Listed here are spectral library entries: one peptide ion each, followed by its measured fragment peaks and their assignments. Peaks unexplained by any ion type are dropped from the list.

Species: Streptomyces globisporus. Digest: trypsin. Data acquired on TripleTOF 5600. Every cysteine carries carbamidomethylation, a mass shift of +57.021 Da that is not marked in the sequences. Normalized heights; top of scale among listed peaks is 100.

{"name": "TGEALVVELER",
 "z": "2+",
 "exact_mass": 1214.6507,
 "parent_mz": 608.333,
 "peak_list": {"928.556": [50, "y8"],"857.502": [14, "y7"],"744.433": [100, "y6"],"645.368": [78, "y5"],"546.292": [16, "y4"],"472.232": [18, "b5"],"417.255": [14, "y3"],"359.161": [20, "b4"],"341.143": [11, "b4-H2O"],"175.116": [20, "y1"],"159.074": [12, "b2"]}}
Assignment confidence: 0.99

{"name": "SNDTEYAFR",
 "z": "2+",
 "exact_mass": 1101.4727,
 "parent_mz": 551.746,
 "peak_list": {"901.400": [100, "y7"],"786.377": [53, "y6"],"685.324": [56, "y5"],"556.289": [75, "y4"],"393.226": [35, "y3"],"305.155": [36, "y2-NH3"],"202.081": [61, "b2"],"60.045": [30, "a1"]}}
Assignment confidence: 0.99